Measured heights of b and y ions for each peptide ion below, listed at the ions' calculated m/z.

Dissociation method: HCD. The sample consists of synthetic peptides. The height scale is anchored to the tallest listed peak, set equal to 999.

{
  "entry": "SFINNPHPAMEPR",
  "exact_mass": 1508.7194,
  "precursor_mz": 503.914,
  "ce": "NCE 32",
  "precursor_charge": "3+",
  "mzs": [235.108, 272.172, 348.192, 350.676, 401.214, 419.205, 462.235, 467.732, 524.753, 532.255, 576.278, 581.775, 603.292, 638.317, 668.311, 673.330, 700.345, 711.851, 810.389, 837.404, 934.456, 1048.499, 1162.542],
  "intensities": [302, 541, 21, 74, 22, 200, 6, 285, 71, 47, 86, 412, 61, 546, 3, 7, 999, 20, 3, 94, 221, 27, 6],
  "annotation": ["b2", "y2", "b3", "y6^2", "y3", "y7^2", "b4", "y8^2", "y9^2", "y4", "b5", "y10^2", "y5", "y11^2", "b12^2", "b6", "y6", "y12^2", "b7", "y7", "y8", "y9", "y10"]
}

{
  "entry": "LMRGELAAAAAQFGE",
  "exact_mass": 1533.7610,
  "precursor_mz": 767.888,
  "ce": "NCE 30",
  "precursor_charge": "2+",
  "mzs": [148.060, 205.082, 352.150, 386.213, 421.731, 457.250, 458.254, 480.209, 492.768, 528.287, 551.246, 587.297, 622.283, 665.850, 693.320, 700.381, 771.418, 842.455, 913.492, 984.530, 1055.567, 1183.625],
  "intensities": [609, 743, 999, 51, 286, 770, 469, 161, 556, 117, 77, 151, 37, 29, 28, 101, 212, 389, 487, 381, 336, 364],
  "annotation": ["y1", "y2", "y3", "b7^2", "b8^2", "b9^2", "b4", "y4", "b10^2", "b11^2", "y5", "b5", "y6", "b13^2", "y7", "b6", "b7", "b8", "b9", "b10", "b11", "b12"]
}

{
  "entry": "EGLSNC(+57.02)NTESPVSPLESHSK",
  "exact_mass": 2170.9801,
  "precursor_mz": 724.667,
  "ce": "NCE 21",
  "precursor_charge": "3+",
  "mzs": [147.113, 187.071, 234.145, 300.155, 399.211, 442.727, 540.788, 584.304, 648.825, 699.349, 756.370, 797.415, 836.386, 884.447, 893.407, 936.923, 993.465, 1005.394, 1080.568, 1092.426, 1167.600, 1288.547],
  "intensities": [231, 167, 114, 176, 788, 928, 999, 477, 145, 343, 418, 503, 405, 413, 428, 672, 617, 219, 257, 267, 125, 151],
  "annotation": ["y1", "b2", "y2", "b3", "y7^2", "y8^2", "y10^2", "y11^2", "y12^2", "y13^2", "y14^2", "y7", "y15^2", "y8", "y16^2", "y17^2", "y18^2", "b9", "y10", "b10", "y11", "b12"]
}

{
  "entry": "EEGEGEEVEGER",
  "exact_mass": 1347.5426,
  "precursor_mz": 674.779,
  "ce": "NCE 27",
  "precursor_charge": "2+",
  "mzs": [175.119, 259.092, 304.162, 316.114, 361.183, 445.157, 452.704, 490.226, 502.178, 517.225, 545.736, 589.294, 610.257, 631.221, 718.337, 760.263, 847.379, 859.332, 904.401, 988.374, 1033.443, 1090.465, 1219.507],
  "intensities": [86, 232, 33, 135, 377, 69, 15, 532, 41, 18, 115, 402, 28, 29, 557, 21, 209, 25, 999, 12, 93, 470, 8],
  "annotation": ["y1", "b2", "y2", "b3", "y3", "b4", "y8^2", "y4", "b5", "y9^2", "y10^2", "y5", "y11^2", "b6", "y6", "b7", "y7", "b8", "y8", "b9", "y9", "y10", "y11"]
}